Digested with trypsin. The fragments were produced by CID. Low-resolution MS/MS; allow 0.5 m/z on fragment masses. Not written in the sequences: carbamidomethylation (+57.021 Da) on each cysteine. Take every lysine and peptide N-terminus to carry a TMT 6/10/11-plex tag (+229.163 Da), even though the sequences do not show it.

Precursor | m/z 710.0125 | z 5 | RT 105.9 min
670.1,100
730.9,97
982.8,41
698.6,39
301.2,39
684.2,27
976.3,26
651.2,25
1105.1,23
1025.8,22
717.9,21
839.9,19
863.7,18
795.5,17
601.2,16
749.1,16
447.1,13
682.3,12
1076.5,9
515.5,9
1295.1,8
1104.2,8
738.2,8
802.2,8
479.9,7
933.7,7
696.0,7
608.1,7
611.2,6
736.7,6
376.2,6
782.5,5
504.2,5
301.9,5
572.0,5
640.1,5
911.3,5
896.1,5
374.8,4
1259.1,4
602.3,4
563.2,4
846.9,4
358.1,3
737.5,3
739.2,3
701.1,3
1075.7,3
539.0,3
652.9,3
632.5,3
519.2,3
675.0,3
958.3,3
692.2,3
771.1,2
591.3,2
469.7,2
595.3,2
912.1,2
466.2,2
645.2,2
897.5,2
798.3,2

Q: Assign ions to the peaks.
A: y1 +K (376.2); y2 +Q (504.2); y3 +P (601.2); y3(2+) (301.2); y4(2+) +F (374.8); y6(2+) +PL (479.9); y7(2+) +A (515.5); y8(2+) +I (572.0); y10(2+) +PV (670.1); y11(2+) +G (698.6); y12(2+) +T (749.1); b13(2+) (782.5); b14(2+) +E (846.9); b16(2+) +EE (976.3); b17(2+) +V (1025.8); b18(2+) +T (1076.5); b19(2+) +G (1105.1); b22(2+) +PVI (1259.1); b23(2+) +A (1295.1); y3+i (602.3)

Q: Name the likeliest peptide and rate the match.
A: SGGPVVVLVQLEREEEVTGPVIAPLFPQK
Chance of being right: 0.99

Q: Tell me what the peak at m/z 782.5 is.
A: The annotation at m/z 782.5 is b13(2+), which stands for the first 13 residues (SGGPVVVLVQLER), charge 2+.